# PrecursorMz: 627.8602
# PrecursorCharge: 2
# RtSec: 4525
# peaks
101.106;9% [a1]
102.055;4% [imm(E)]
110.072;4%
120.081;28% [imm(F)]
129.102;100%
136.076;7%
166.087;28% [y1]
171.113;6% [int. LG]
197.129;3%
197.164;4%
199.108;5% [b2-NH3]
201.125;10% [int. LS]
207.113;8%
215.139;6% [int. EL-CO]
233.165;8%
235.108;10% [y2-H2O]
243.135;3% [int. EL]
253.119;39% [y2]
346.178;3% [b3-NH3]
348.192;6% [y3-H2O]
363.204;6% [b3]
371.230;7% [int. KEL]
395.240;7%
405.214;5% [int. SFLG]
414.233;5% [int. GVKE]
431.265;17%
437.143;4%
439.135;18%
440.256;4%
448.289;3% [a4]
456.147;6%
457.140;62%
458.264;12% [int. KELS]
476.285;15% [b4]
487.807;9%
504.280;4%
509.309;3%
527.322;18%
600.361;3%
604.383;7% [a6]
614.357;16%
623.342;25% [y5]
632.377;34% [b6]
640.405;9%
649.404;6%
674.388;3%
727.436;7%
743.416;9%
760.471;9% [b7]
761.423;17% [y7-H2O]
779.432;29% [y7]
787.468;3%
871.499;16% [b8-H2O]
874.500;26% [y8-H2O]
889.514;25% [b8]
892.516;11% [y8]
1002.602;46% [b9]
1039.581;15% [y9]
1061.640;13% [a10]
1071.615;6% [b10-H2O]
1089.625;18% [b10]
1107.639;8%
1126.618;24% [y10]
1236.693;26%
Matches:
* KSFLGVKELSF 99%
Matched intensity: 59% | Cleavages seen: 9 of 10 | Observed mass: 1253.706 Da | Residues whose order the peaks leave open: G5-V6

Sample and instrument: organism=Homo sapiens. The experiment did not involve protease digestion of the sample. Acquisition instrument: orbitrap.